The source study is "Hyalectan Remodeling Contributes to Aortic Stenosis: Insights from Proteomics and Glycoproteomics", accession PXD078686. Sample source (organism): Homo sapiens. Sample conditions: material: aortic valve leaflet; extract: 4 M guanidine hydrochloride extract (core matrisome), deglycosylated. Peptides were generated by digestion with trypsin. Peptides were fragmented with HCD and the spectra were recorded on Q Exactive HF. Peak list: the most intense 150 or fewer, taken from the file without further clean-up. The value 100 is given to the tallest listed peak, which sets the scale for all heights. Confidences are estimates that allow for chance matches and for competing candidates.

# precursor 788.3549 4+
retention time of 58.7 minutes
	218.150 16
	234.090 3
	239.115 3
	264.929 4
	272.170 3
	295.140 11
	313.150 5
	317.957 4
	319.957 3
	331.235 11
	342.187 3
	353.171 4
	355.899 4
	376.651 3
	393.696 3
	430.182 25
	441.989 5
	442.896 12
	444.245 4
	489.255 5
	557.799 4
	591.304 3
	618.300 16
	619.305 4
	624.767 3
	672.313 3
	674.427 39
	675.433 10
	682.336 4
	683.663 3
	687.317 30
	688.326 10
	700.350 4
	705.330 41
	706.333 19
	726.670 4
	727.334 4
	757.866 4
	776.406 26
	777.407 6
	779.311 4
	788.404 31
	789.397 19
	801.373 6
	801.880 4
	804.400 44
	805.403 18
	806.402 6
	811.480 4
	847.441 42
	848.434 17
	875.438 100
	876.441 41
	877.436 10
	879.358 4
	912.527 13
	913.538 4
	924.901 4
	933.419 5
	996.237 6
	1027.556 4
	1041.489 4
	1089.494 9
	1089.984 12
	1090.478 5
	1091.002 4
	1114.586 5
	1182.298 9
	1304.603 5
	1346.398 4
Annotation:
| m/z | ion |
|---|---|
| 618.300 | y(4) |
| 705.330 | y(5) |
| 353.171 | y(5)^2 |
| 804.400 | y(6) |
| 875.438 | y(7) |
| 687.317 | y(5)-H2O |
| 393.696 | y(6)-H2O^2 |
| 619.305 | y(4) iso1 |
| 688.326 | y(5)-H2O iso1 |
| 706.333 | y(5) iso1 |
| 805.403 | y(6) iso1 |
| 806.402 | y(6) iso2 |
| 876.441 | y(7) iso1 |
| 877.436 | y(7) iso2 |
Proposed peptide: VLDAC[Carbamidomethyl]SSEATHVVMEETSAEEAVSWQER
ID confidence: 60%
Observed mass: 3149.390 Da